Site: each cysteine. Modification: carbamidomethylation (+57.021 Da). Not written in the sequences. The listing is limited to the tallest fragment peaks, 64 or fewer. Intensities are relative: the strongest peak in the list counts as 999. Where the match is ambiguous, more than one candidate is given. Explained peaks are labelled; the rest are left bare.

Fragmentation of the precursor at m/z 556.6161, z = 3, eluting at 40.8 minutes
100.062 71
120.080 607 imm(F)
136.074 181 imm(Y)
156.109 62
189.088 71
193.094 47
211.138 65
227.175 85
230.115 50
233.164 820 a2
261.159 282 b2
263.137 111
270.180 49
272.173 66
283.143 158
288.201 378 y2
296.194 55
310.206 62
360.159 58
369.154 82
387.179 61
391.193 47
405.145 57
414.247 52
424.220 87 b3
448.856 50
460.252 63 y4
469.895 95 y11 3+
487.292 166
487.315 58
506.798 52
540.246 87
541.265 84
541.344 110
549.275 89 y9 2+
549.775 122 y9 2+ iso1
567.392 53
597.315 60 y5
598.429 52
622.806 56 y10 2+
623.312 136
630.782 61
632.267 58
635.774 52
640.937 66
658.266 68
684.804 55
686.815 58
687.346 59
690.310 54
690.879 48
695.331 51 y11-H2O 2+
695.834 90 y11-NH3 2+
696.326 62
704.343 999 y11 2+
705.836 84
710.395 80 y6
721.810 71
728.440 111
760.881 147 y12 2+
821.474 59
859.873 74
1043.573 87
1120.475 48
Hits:
- FLYFSNWLHGDLR, very high
Modifications: none
Chemical formula: C81H110N20O19
Bonds covered: 8 of 12
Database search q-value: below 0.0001
Protein match: Methanethiol oxidase (SELENBP1, Q13228)

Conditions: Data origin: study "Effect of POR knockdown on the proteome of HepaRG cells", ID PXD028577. The sample is from Homo sapiens. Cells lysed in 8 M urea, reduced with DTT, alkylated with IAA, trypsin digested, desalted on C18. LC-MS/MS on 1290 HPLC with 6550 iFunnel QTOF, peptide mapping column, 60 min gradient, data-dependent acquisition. Sample details: strain: HepaRG; material: differentiated HepaRG cells. The protease here was trypsin. Run on 6550 iFunnel Q-TOF LC/MS.